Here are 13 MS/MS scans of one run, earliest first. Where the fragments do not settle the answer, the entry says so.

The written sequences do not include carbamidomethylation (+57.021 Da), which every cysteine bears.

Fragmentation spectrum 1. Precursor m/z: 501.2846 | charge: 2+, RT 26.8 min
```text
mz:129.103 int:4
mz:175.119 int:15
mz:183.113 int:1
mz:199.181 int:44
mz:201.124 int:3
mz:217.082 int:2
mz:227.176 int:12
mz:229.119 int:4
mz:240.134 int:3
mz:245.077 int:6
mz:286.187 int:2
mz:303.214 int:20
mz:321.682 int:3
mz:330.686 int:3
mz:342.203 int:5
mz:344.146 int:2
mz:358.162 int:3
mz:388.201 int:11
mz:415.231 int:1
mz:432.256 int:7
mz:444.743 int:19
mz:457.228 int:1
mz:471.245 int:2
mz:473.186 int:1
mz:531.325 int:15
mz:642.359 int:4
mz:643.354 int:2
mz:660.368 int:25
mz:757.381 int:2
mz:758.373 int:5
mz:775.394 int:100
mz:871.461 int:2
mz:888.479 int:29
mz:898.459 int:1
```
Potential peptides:
#1 ILDEVEKR (near certain, 99%)
Mods: none
Molecular formula: C43H76N12O15
Ion assignments: 175.119 is y(1), 199.181 is a(2), 201.124 is internal LD-CO, 217.082 is internal DE-CO, 227.176 is b(2), 229.119 is internal LD, 245.077 is internal DE, 286.187 is y(2)-NH3, 303.214 is y(2), 321.682 is y(5)-H2O^2, 330.686 is y(5)^2, 342.203 is b(3), 344.146 is internal DEV, 358.162 is internal LDE, 388.201 is y(6)^2, 415.231 is y(3)-NH3, 432.256 is y(3), 444.743 is y(7)^2, 457.228 is internal LDEV, 471.245 is b(4), 473.186 is internal DEVE, 531.325 is y(4), 642.359 is y(5)-H2O, 660.368 is y(5), 757.381 is y(6)-H2O, 758.373 is y(6)-NH3, 775.394 is y(6), 888.479 is y(7)

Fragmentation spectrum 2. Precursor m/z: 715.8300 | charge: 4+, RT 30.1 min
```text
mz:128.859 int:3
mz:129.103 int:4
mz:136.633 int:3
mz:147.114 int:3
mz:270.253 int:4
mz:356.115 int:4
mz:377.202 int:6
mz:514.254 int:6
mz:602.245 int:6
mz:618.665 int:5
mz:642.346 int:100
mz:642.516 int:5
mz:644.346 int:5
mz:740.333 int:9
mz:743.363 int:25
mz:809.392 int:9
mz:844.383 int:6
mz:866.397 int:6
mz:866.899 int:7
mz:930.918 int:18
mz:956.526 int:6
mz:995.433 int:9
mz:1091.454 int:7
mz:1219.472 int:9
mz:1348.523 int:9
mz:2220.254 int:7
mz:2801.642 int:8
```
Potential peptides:
#1 QKNSGQN(deam)LEEDMGQSEQKADPPATEK (long shot, 30%)
#2 Q(deam)KNSGQNLEEDMGQSEQKADPPATEK (long shot, 25%)
#3 QKN(deam)SGQNLEEDMGQSEQKADPPATEK (long shot, 20%)
#4 QKNSGQ(deam)NLEEDMGQSEQKADPPATEK (long shot, 15%)
The doubt is over which residue is modified.
Ion assignments (best match): 129.103 is y(1)-H2O, 147.114 is y(1), 377.202 is y(3), 642.346 is y(6), 743.363 is y(14)^2, 866.397 is y(16)^2, 866.899 is y(16)^2 M+1, 930.918 is y(17)^2, 995.433 is y(18)^2

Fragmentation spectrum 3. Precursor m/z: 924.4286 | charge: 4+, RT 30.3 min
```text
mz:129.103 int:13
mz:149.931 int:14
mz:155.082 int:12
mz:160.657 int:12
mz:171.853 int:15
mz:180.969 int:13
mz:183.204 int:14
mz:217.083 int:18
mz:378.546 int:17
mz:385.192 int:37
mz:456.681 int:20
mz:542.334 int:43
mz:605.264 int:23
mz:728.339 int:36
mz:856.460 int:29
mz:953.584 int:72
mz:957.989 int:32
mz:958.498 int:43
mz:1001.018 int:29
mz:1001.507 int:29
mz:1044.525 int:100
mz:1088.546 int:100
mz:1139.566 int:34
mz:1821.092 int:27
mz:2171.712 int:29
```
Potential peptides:
#1 PGMVSAGQADSSSEDTSSSSDETDVEGKPSVKPAQVK (toss-up, 60%)
Ion assignments: 129.103 is y(1)-H2O, 155.082 is b(2), 217.083 is internal SE, 385.192 is b(4), 542.334 is y(5), 728.339 is b(8), 856.460 is y(16)^2, 953.584 is y(9), 1001.018 is y(19)^2, 1044.525 is y(20)^2

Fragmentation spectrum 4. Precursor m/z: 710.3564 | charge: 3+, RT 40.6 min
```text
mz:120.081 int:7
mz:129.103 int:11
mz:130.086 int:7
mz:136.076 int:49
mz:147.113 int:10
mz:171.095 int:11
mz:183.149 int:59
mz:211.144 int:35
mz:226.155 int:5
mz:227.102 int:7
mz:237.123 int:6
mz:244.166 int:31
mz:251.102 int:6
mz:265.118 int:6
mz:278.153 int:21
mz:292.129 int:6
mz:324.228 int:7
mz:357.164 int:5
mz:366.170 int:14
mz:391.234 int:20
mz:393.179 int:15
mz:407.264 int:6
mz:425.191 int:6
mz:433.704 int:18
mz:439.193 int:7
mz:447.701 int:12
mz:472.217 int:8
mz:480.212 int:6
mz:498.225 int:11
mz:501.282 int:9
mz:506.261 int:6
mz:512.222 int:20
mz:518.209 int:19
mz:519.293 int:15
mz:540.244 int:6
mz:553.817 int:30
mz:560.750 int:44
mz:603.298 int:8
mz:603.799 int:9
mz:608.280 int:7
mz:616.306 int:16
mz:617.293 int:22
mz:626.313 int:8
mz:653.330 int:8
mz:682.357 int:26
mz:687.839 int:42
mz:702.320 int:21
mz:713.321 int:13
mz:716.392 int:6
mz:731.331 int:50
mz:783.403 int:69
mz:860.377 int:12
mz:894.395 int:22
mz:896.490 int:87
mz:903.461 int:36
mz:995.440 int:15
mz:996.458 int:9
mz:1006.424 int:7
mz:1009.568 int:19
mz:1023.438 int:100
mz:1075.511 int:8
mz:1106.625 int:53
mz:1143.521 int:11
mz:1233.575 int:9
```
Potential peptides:
#1 KRSEDDYEPIITYQFPK (near certain, 99%)
Mods: none
Molecular formula: C97H145N23O31
Ion assignments: 120.081 is imm. F, 129.103 is y(1)-H2O, 130.086 is y(1)-NH3, 136.076 is imm. Y, 147.113 is y(1), 183.149 is internal PI-CO, 211.144 is internal PI, 226.155 is y(2)-H2O, 227.102 is internal EP, 237.123 is internal TY-CO, 244.166 is y(2), 265.118 is internal TY, 292.129 is internal YQ, 324.228 is internal PII, 357.164 is b(6)-H2O^2, 366.170 is b(6)^2, 391.234 is y(3), 393.179 is internal TYQ, 439.193 is b(7)-NH3^2, 447.701 is b(7)^2, 501.282 is b(4), 506.261 is internal ITYQ, 512.222 is b(8)^2, 519.293 is y(4), 540.244 is internal TYQF, 553.817 is y(9)^2, 560.750 is b(9)^2, 608.280 is b(10)-H2O^2, 616.306 is b(5), 617.293 is b(10)^2, 682.357 is y(5), 713.321 is b(6)-H2O, 731.331 is b(6), 783.403 is y(6), 894.395 is b(7), 896.490 is y(7), 995.440 is a(8), 1009.568 is y(8), 1023.438 is b(8), 1106.625 is y(9), 1233.575 is b(10)

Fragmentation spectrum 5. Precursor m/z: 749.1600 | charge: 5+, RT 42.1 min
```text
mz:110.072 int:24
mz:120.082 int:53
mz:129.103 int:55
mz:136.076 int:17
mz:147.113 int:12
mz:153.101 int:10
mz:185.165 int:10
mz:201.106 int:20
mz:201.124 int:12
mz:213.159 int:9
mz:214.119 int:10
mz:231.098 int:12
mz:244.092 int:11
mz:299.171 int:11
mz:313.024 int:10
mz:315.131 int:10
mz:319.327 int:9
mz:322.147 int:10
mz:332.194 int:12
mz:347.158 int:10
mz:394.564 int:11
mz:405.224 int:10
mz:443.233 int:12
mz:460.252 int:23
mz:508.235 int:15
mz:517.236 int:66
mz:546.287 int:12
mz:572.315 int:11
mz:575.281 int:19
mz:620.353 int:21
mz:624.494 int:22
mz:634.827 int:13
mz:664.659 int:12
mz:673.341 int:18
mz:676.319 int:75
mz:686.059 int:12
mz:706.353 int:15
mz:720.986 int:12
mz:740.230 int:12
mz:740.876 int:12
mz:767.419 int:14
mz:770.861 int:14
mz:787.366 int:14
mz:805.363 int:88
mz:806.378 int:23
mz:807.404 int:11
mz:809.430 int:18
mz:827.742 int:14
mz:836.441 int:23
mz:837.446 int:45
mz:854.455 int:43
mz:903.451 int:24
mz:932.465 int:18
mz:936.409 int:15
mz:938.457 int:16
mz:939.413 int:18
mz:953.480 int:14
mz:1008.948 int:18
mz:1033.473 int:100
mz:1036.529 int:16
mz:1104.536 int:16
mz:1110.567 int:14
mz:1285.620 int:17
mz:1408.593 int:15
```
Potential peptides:
#1 VNVHGIFSVSSASLVEVHKSEENEEPMETDQNAK selected as M+1 (likely, 80%)
#2 VNVHGIFSVSSASLVEVHKSEEN(deam)EEPMETDQNAK (long shot, 10%)
A deamidated peptide is hard to tell from a heavier isotope of the unmodified one.
Ion assignments (best match): 110.072 is imm. H, 120.082 is imm. F, 129.103 is y(1)-H2O, 147.113 is y(1), 185.165 is internal LV-CO, 201.124 is y(2)-NH3, 213.159 is internal LV, 214.119 is b(2), 231.098 is internal ET, 244.092 is internal EN, 332.194 is y(3), 460.252 is y(4), 508.235 is y(9)-H2O^2, 517.236 is y(9)^2, 575.281 is y(5), 620.353 is b(6), 634.827 is b(13)-NH3^2, 676.319 is y(6), 767.419 is b(7), 787.366 is y(7)-H2O, 805.363 is y(7), 836.441 is b(8)-H2O, 837.446 is b(8)-H2O M+1, 854.455 is b(8), 903.451 is b(25)^3, 936.409 is y(8), 1033.473 is y(9), 1110.567 is b(11)-NH3

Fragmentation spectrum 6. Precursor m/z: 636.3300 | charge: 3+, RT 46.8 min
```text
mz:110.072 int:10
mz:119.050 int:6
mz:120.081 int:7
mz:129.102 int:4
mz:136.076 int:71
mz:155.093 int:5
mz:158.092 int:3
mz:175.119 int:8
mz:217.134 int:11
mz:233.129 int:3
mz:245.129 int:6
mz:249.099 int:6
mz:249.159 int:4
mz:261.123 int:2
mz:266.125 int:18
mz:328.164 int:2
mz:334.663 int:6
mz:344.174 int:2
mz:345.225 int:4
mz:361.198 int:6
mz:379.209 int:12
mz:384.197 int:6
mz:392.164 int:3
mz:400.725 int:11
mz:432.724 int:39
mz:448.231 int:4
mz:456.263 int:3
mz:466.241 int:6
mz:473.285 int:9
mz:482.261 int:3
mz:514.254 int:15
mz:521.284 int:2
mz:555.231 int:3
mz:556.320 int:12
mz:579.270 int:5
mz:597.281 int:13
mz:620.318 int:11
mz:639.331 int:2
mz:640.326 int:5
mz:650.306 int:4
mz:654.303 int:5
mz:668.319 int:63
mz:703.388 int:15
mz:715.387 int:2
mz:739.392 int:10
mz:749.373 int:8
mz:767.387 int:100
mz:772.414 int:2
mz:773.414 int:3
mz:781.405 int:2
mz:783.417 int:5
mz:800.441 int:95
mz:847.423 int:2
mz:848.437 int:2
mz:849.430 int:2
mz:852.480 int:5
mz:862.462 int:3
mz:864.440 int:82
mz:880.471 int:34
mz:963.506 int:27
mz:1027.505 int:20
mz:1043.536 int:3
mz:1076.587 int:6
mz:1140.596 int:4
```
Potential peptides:
#1 HQISMAVIYPFM(ox)QGLR (near certain, 99%)
Mods: oxidation on M12
Molecular formula: C86H135N23O22S2
Ion assignments: 110.072 is imm. H, 120.081 is imm. F, 136.076 is imm. Y, 158.092 is y(1)-NH3, 175.119 is y(1), 217.134 is internal PF-CO, 233.129 is internal YP-CO, 245.129 is internal PF, 249.099 is b(2)-NH3, 261.123 is internal YP, 266.125 is b(2), 334.663 is b(6)^2, 345.225 is y(3), 361.198 is b(3)-H2O, 379.209 is b(3), 384.197 is b(7)^2, 392.164 is internal PFM(ox), 400.725 is y(7)-CH4SO^2, 432.724 is y(7)^2, 448.231 is b(4)-H2O, 466.241 is b(4), 473.285 is y(4), 514.254 is y(8)^2, 555.231 is internal YPFM(ox), 556.320 is y(5)-CH4SO, 579.270 is b(5)-H2O, 597.281 is b(5), 620.318 is y(5), 640.326 is a(6), 650.306 is b(6)-H2O, 668.319 is b(6), 703.388 is y(6)-CH4SO, 739.392 is a(7), 749.373 is b(7)-H2O, 767.387 is b(7), 800.441 is y(7)-CH4SO, 852.480 is a(8), 862.462 is b(8)-H2O, 864.440 is y(7), 880.471 is b(8), 963.506 is y(8)-CH4SO, 1027.505 is y(8), 1043.536 is b(9), 1076.587 is y(9)-CH4SO, 1140.596 is b(10)

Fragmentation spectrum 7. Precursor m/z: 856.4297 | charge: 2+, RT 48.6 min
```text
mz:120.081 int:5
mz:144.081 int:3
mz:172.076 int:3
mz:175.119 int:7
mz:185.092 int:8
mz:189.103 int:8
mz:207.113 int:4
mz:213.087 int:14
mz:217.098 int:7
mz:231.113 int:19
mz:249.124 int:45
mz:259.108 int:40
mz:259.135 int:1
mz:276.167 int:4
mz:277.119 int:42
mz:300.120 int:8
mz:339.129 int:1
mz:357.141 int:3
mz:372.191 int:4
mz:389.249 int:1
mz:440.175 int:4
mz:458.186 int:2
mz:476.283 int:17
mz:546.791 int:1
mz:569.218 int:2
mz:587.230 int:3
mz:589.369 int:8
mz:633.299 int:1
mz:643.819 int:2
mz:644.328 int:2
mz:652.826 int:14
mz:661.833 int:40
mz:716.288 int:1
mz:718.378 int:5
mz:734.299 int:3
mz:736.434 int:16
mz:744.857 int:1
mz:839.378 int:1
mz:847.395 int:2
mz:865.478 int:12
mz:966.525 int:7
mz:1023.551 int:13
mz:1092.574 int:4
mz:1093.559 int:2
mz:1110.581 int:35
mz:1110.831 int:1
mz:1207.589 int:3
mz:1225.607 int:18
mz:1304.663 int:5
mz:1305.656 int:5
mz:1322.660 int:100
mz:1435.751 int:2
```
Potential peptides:
#1 (ac)-SFIPDSGTEFISLTR (near certain, 99%)
Mods: acetylation on the N-terminus
Molecular formula: C77H118N18O26
Ion assignments: 120.081 is imm. F, 175.119 is y(1), 185.092 is internal PD-CO, 213.087 is internal PD, 249.124 is a(2), 259.108 is b(2)-H2O, 276.167 is y(2), 277.119 is b(2), 300.120 is internal PDS, 357.141 is internal PDSG, 372.191 is b(3)-H2O, 389.249 is y(3), 458.186 is internal PDSGT, 476.283 is y(4), 546.791 is y(10)-H2O^2, 587.230 is internal PDSGTE, 589.369 is y(5), 652.826 is y(12)-H2O^2, 661.833 is y(12)^2, 718.378 is y(13)^2, 736.434 is y(6), 865.478 is y(7), 966.525 is y(8), 1023.551 is y(9), 1092.574 is y(10)-H2O, 1093.559 is y(10)-NH3, 1110.581 is y(10), 1207.589 is y(11)-H2O, 1225.607 is y(11), 1322.660 is y(12), 1435.751 is y(13)

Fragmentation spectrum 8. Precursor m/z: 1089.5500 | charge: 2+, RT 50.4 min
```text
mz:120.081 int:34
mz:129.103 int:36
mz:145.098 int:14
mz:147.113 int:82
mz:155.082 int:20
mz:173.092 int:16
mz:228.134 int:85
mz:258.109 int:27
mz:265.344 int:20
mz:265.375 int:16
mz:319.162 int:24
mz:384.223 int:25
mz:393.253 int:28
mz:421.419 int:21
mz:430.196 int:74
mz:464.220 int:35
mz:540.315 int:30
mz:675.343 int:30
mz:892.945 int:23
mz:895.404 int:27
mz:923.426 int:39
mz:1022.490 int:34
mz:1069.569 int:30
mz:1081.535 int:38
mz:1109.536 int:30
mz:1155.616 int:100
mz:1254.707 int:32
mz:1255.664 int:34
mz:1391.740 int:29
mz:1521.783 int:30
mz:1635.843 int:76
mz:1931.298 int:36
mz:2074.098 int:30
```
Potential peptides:
#1 TAEQINEHVSGPFVQFFVK selected as M+1 (toss-up, 45%)
#2 TAEQINEHVSGPFVQ(deam)FFVK (toss-up, 45%)
Ion assignments (best match): 120.081 is imm. F, 129.103 is y(1)-H2O, 145.098 is a(2), 147.113 is y(1), 155.082 is b(2)-H2O, 173.092 is b(2), 228.134 is internal IN, 258.109 is internal EQ, 393.253 is y(3), 430.196 is b(4), 540.315 is y(4), 892.945 is b(16)^2, 923.426 is b(8), 1022.490 is b(9), 1081.535 is a(10), 1109.536 is b(10), 1155.616 is y(10), 1254.707 is y(11), 1391.740 is y(12)

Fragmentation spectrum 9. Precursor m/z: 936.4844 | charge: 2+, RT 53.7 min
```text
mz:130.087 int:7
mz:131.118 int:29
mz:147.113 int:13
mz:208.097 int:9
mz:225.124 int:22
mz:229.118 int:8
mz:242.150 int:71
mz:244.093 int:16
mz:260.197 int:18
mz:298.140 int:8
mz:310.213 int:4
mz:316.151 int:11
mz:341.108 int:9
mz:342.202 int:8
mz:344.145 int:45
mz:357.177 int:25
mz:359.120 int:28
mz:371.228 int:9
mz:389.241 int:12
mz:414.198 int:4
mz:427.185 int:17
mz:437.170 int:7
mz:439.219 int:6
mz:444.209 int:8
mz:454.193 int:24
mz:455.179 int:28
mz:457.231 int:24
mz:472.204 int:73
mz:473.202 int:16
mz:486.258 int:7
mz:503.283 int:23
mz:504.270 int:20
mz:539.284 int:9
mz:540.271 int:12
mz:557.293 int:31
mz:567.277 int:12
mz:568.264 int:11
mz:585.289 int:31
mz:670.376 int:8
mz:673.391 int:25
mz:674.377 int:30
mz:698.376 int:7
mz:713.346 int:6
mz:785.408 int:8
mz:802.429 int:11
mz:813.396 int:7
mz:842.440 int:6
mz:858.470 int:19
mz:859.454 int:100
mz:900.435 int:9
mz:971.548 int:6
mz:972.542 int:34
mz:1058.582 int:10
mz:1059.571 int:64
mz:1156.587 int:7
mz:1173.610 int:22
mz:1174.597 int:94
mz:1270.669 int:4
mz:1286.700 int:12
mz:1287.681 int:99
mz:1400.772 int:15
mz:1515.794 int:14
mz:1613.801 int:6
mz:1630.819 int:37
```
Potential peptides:
#1 LQDDILDSLGQGIN(deam)ELK (likely, 80%)
#2 LQDDILDSLGQ(deam)GINELK (long shot, 20%)
The doubt is over which residue is modified.
Ion assignments (best match): 130.087 is y(1)-NH3, 147.113 is y(1), 225.124 is b(2)-NH3, 229.118 is internal DI, 242.150 is b(2), 244.093 is internal QD, 260.197 is y(2), 298.140 is internal LDS-H2O, 316.151 is internal LDS, 342.202 is internal DIL, 344.145 is internal DDI, 357.177 is b(3), 359.120 is internal QDD, 371.228 is y(3)-H2O, 389.241 is y(3), 414.198 is internal QGIN(deam), 444.209 is a(4), 454.193 is b(4)-H2O, 455.179 is b(4)-NH3, 457.231 is internal DDIL, 472.204 is b(4), 486.258 is y(4)-H2O, 504.270 is y(4), 557.293 is a(5), 567.277 is b(5)-H2O, 568.264 is b(5)-NH3, 585.289 is b(5), 670.376 is a(6), 674.377 is y(6), 698.376 is b(6), 785.408 is y(7)-NH3, 802.429 is y(7), 813.396 is b(7), 859.454 is y(8), 900.435 is b(8), 972.542 is y(9), 1059.571 is y(10), 1156.587 is y(11)-H2O, 1174.597 is y(11), 1270.669 is y(12)-NH3, 1287.681 is y(12), 1400.772 is y(13), 1515.794 is y(14), 1613.801 is y(15)-NH3, 1630.819 is y(15)

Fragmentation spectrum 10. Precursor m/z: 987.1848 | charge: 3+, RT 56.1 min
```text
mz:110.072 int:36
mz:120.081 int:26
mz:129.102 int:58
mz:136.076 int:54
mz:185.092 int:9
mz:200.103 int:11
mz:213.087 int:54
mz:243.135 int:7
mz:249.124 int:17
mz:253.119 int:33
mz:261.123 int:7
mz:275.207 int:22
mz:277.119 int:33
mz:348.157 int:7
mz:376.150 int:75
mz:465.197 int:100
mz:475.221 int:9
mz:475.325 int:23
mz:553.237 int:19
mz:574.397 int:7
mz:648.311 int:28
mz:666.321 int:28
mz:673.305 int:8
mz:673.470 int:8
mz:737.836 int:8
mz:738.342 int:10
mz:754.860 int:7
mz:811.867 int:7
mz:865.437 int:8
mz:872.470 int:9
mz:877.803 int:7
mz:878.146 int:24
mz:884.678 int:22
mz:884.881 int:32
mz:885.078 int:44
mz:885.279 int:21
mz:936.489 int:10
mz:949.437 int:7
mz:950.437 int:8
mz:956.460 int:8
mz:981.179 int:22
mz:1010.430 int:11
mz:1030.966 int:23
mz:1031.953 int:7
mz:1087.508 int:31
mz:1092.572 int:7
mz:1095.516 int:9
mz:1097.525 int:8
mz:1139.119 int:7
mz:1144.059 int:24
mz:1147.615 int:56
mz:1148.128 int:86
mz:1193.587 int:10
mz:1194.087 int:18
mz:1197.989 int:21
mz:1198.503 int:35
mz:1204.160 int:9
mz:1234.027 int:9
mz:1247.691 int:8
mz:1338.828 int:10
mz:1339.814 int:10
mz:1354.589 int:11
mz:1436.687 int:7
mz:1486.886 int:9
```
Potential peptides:
#1 AQEHSLPNFAGGQHFFEYLLVVSLKK (near certain, 99%)
Mods: none
Molecular formula: C139H207N35O37
Ion assignments: 110.072 is imm. H, 120.081 is imm. F, 129.102 is y(1)-H2O, 136.076 is imm. Y, 200.103 is b(2), 275.207 is y(2), 277.119 is b(5)^2, 475.325 is y(4), 553.237 is b(5), 574.397 is y(5), 648.311 is b(6)-H2O, 666.321 is b(6), 673.470 is y(6), 737.836 is b(14)^2, 738.342 is b(14)^2 M+1, 877.803 is y(23)^3, 949.437 is b(17)^2, 981.179 is precursor-H2O^3, 1030.966 is b(18)^2, 1087.508 is b(19)^2, 1095.516 is b(10), 1139.119 is y(20)-NH3^2, 1144.059 is b(20)^2, 1147.615 is y(20)^2, 1193.587 is b(21)^2, 1194.087 is b(21)^2 M+1, 1204.160 is y(21)^2, 1247.691 is y(22)^2

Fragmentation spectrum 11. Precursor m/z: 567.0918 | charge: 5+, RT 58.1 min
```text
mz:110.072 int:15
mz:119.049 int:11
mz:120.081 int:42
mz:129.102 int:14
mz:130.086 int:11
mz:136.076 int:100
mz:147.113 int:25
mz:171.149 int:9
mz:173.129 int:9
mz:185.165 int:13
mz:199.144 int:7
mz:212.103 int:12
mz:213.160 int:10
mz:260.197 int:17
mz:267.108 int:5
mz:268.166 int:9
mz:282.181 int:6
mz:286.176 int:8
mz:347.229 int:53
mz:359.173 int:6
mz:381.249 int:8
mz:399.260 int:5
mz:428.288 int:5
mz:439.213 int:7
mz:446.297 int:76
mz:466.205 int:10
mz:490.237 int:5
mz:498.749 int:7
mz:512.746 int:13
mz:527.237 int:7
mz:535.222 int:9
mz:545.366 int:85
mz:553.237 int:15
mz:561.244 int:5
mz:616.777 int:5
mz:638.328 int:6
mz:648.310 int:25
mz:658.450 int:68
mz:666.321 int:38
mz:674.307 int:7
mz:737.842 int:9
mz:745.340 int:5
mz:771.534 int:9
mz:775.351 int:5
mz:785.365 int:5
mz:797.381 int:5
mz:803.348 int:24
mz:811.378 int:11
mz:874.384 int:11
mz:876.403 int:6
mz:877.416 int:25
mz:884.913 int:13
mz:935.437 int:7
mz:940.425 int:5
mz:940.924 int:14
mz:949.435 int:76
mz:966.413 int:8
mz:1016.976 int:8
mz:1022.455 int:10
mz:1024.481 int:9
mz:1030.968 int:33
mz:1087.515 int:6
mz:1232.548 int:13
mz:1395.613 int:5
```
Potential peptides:
#1 AQEHSLPNFAGGQHFFEYLLVVSLK (very likely, 90%)
Mods: none
Molecular formula: C133H195N33O36
Ion assignments: 110.072 is imm. H, 120.081 is imm. F, 129.102 is y(1)-H2O, 130.086 is y(1)-NH3, 136.076 is imm. Y, 147.113 is y(1), 171.149 is internal VV-CO, 185.165 is internal LV-CO, 199.144 is internal VV, 212.103 is internal PN, 213.160 is internal LV, 260.197 is y(2), 267.108 is internal EH, 268.166 is internal VVS-H2O, 286.176 is internal VVS, 347.229 is y(3), 359.173 is internal PNF, 399.260 is internal LVVS, 428.288 is y(4)-H2O, 439.213 is b(8)^2, 446.297 is y(4), 466.205 is b(4), 512.746 is b(9)^2, 535.222 is b(5)-H2O, 545.366 is y(5), 553.237 is b(5), 561.244 is internal HFFE, 638.328 is a(6), 648.310 is b(6)-H2O, 658.450 is y(6), 666.321 is b(6), 737.842 is b(14)^2, 771.534 is y(7), 811.378 is b(15)^2, 876.403 is b(16)-NH3^2, 877.416 is b(8), 884.913 is b(16)^2, 940.425 is b(17)-H2O^2, 940.924 is b(17)-NH3^2, 949.435 is b(17)^2, 1022.455 is b(18)-NH3^2, 1024.481 is b(9), 1030.968 is b(18)^2, 1087.515 is b(19)^2

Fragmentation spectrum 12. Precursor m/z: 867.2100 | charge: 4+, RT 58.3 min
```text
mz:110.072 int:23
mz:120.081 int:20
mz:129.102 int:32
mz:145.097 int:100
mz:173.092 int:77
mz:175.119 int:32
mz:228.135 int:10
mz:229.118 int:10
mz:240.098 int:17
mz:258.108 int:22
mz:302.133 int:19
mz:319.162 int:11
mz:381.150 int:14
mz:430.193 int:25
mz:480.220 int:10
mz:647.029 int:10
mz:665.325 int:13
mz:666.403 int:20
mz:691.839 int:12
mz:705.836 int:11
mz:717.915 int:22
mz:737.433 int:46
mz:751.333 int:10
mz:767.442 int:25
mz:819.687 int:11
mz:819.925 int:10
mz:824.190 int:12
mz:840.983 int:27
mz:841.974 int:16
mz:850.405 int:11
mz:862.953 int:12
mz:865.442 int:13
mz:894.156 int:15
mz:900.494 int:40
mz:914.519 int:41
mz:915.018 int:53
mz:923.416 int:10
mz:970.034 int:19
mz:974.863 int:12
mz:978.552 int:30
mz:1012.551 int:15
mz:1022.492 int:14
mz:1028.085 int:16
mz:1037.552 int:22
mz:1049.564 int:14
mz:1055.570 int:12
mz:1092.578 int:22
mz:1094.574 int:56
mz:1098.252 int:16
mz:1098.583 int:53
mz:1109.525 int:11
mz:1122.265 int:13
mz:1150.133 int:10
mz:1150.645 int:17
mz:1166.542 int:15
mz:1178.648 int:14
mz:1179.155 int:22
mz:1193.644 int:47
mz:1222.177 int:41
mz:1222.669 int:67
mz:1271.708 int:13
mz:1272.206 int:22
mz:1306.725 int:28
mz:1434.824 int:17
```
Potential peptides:
#1 TAEQINEHVSGPFVQFFVKIVGHYASYIKR selected as M+1 (very likely, 90%)
Mods: none
Molecular formula: C162H242N42O43
Ion assignments: 110.072 is imm. H, 120.081 is imm. F, 145.097 is a(2), 173.092 is b(2), 175.119 is y(1), 228.135 is internal IN, 240.098 is internal EQ-H2O, 258.108 is internal EQ, 302.133 is b(3), 381.150 is internal NEH, 430.193 is b(4), 480.220 is internal NEHV, 666.403 is y(5), 705.836 is b(13)^2, 717.915 is y(12)^2, 737.433 is y(6), 767.442 is y(13)^2, 840.983 is y(14)^2, 900.494 is y(7), 914.519 is y(15)^2, 915.018 is y(15)^2 M+1, 923.416 is b(8), 970.034 is y(16)-NH3^2, 974.863 is y(25)^3, 978.552 is y(16)^2, 1012.551 is y(26)^3, 1022.492 is b(9), 1028.085 is y(17)^2, 1037.552 is y(8), 1094.574 is y(9), 1098.252 is y(28)^3, 1098.583 is y(28)^3 M+1, 1109.525 is b(10), 1150.133 is y(19)^2, 1166.542 is b(11), 1178.648 is y(20)^2, 1179.155 is y(20)^2 M+1, 1193.644 is y(10), 1222.177 is y(21)^2, 1222.669 is y(21)^2 M+1, 1271.708 is y(22)^2, 1272.206 is y(22)^2 M+1, 1306.725 is y(11), 1434.824 is y(12)

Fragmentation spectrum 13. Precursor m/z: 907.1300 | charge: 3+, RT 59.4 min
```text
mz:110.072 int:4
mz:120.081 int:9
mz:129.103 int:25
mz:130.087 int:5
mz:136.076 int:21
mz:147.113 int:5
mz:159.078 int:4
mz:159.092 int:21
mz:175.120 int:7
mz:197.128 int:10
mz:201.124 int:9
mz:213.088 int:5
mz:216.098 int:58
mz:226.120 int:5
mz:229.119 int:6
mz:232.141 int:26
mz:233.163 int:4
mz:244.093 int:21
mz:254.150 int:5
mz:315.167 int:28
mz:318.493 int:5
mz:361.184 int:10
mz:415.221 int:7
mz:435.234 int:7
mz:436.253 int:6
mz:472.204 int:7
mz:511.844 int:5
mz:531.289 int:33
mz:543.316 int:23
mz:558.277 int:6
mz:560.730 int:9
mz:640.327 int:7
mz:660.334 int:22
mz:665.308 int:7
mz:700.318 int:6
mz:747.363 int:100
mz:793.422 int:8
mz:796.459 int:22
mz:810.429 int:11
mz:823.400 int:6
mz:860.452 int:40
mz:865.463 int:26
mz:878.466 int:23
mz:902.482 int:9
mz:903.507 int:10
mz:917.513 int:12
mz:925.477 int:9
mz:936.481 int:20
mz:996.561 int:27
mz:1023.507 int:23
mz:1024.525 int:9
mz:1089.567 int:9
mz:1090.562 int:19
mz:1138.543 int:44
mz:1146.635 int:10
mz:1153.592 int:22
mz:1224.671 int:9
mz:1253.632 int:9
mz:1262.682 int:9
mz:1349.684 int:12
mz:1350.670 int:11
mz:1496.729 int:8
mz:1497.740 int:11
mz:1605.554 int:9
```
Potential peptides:
#1 KLTEAPGVSILDQDLDYLSEGLEGR selected as M+1 (likely, 65%)
#2 KLTEAPGVSILDQ(deam)DLDYLSEGLEGR (long shot, 25%)
A deamidated peptide is hard to tell from a heavier isotope of the unmodified one.
Ion assignments (best match): 136.076 is imm. Y, 175.120 is y(1), 201.124 is internal SI, 216.098 is internal DQ-CO, 226.120 is internal APG, 229.119 is internal LD, 232.141 is y(2), 244.093 is internal DQ, 254.150 is internal PGV, 361.184 is y(3), 415.221 is internal LTEA, 472.204 is internal LDQD, 531.289 is y(5), 543.316 is b(5), 660.334 is y(6), 747.363 is y(7), 796.459 is b(8), 860.452 is y(8), 996.561 is b(10), 1023.507 is y(9), 1138.543 is y(10), 1224.671 is b(12)

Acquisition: Species sampled: Homo sapiens. The protease here was trypsin. Which fragmentation method? HCD.